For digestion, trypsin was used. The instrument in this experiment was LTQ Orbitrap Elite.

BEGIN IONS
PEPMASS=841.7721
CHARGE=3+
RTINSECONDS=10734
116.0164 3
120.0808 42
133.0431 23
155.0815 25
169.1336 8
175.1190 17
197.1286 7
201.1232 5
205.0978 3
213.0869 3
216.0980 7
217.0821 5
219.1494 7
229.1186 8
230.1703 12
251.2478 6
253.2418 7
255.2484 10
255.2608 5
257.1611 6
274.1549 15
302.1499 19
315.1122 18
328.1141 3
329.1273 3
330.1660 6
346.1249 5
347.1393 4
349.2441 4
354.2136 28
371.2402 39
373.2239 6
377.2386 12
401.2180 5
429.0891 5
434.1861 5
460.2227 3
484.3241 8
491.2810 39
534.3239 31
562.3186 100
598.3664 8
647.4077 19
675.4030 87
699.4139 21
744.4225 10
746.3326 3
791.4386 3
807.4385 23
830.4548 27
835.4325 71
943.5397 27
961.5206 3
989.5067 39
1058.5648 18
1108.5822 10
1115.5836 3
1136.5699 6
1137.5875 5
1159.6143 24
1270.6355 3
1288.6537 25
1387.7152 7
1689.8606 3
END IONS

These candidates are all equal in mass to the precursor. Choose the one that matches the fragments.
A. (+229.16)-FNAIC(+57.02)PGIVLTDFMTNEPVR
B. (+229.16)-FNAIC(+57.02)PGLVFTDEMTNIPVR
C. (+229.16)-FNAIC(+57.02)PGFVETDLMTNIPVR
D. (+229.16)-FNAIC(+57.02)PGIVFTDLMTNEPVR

Chosen: C ((+229.16)-FNAIC(+57.02)PGFVETDLMTNIPVR). b and y ions that find a matching peak: 8 for A, 12 for B, 18 for C and 8 for D.

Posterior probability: 99%
Fragment annotation: 175.1190 y1; 371.2402 y3; 484.3241 y4; 598.3664 y5; 699.4139 y6; 830.4548 y7; 943.5397 y8; 1058.5648 y9; 1159.6143 y10; 1288.6537 y11; 1387.7152 y12; 377.2386 b1; 491.2810 b2; 562.3186 b3; 675.4030 b4; 835.4325 b5; 989.5067 b7; 1136.5699 b8; 257.1611 y2-NH3; 354.2136 y3-NH3; 1270.6355 y11-H2O; 349.2441 a1; 534.3239 a3; 647.4077 a4; 807.4385 a5; 1108.5822 a8; 155.0815 internal PG; 169.1336 internal PV-CO; 197.1286 internal PV; 201.1232 internal VE-CO; 205.0978 internal GF; 216.0980 internal TN; 217.0821 internal TD; 229.1186 internal VE; 302.1499 internal PGF; 315.1122 internal C(+57.02)PG; 328.1141 internal ETD-H2O; 329.1273 internal MTN-H2O; 330.1660 internal VET; 346.1249 internal ETD; 347.1393 internal MTN; 401.2180 internal PGFV; 460.2227 internal LMTN; 120.0808 immonium F; 133.0431 immonium C(cam); 230.1703 cleaved tag